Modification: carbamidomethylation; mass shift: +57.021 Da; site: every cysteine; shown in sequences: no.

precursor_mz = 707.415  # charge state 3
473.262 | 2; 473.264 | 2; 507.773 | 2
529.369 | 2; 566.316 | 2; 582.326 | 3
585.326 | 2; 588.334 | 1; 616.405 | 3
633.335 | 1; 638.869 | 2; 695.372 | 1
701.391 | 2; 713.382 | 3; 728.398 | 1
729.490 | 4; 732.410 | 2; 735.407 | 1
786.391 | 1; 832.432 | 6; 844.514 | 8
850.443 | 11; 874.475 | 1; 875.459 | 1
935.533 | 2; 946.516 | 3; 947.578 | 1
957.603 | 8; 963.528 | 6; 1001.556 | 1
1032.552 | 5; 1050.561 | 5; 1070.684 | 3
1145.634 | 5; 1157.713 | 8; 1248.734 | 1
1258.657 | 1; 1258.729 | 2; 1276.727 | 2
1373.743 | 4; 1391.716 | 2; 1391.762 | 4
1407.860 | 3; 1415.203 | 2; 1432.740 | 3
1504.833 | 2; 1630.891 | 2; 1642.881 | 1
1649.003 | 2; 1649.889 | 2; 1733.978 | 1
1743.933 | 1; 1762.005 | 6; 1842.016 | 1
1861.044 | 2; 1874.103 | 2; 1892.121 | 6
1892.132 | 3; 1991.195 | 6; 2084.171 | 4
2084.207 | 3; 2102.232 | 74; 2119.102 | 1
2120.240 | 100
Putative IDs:
1. EVKDIQHISILDLSGIVIK (prob. 0.99)
Modifications: none
Formula: C96H166N24O29
Theoretical neutral mass: 2119.2253 Da
Share of listed intensity explained: 64%
Bond coverage: 14 of 18
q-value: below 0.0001
Protein match: T9SS C-terminal target domain-containing protein (D1632_04245, A0A3M7LGH3)
Taxon: Chryseobacterium nematophagum
Order not shown by the fragments: K3-D4, G15-V17, I18-K19
Marked peaks:
* 473.26 = b8-H2O++
* 529.37 = y5
* 582.33 = b10++
* 585.33 = b5
* 616.41 = y6
* 638.87 = b11++
* 695.37 = b6-H2O
* 713.38 = b6
* 729.49 = y7
* 832.43 = b7-H2O
* 844.51 = y8
* 850.44 = b7
* 935.53 = a8
* 957.60 = y9
* 963.53 = b8
* 1032.55 = b9-H2O
* 1050.56 = b9
* 1070.68 = y10
* 1145.63 = b10-H2O
* 1157.71 = y11
* 1248.73 = a11
* 1258.73 = b11-H2O
* 1276.73 = b11
* 1373.74 = b12-H2O
* 1391.76 = b12
* 1407.86 = y13
* 1504.83 = b13
* 1630.89 = b15-H2O
* 1649.00 = y15
* 1861.04 = b17
* 1874.10 = y17-H2O
* 1892.12 = y17
* 1991.20 = y18
* 2120.24 = parent

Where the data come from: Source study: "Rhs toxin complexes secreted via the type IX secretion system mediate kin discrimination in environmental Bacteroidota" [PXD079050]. This one is from Chryseobacterium nematophagum. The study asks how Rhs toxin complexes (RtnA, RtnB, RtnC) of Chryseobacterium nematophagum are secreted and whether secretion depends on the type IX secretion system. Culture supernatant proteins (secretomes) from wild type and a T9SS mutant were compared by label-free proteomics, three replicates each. Sample details: material: culture supernatant (secreted proteins); genotype: wild type; time: overnight culture; extract: TCA precipitation. The proteins underwent trypsin digestion. The spectra were recorded on timsTOF HT.